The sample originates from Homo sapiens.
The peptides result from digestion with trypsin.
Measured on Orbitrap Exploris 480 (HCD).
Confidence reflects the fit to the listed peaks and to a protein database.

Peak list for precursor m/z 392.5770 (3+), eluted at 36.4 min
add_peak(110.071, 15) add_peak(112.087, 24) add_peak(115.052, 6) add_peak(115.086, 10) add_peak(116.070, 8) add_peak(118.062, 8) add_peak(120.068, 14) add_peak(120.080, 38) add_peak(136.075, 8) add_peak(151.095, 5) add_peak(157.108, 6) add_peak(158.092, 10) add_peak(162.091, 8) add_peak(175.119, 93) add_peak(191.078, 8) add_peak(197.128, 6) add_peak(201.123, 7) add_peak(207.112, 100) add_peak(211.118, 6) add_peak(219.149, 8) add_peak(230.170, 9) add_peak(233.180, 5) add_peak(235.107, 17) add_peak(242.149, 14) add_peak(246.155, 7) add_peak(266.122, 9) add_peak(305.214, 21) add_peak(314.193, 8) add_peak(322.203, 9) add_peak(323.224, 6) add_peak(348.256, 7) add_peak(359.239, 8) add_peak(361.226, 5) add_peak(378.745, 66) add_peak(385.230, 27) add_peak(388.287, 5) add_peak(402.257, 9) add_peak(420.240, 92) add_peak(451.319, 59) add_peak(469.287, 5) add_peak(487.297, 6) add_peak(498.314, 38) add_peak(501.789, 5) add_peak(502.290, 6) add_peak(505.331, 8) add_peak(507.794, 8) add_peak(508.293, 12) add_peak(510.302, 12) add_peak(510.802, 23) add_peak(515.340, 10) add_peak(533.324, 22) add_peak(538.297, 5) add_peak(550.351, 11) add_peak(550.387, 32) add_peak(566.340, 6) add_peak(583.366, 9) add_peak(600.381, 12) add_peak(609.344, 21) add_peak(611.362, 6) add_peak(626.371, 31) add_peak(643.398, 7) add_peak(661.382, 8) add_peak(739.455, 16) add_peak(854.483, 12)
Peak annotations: y1 175.119 | y3 402.257 | y4 515.340 | y5 643.398 | y5(2+) 322.203 | y6(2+) 378.745 | b1 420.240 | b2 533.324 | b3 661.382 | y1-H2O 157.108 | y1-NH3 158.092 | y2-NH3 314.193 | y3-NH3 385.230 | y4-NH3 498.314 | y5-NH3 626.371 | y6-NH3 739.455 | a2 505.331 | int. IQ 242.149 | int. QLAR 469.287 | imm R-NH3 112.087 | intact tag 305.214
Best match: [TMTpro]-DIQLARR - 99%
PTMs: a TMTpro tag on the N-terminus; Monoisotopic mass: 1174.7107 Da; Cleavages seen: 5 of 6; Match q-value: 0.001; Stretches of unproven order: A5-R6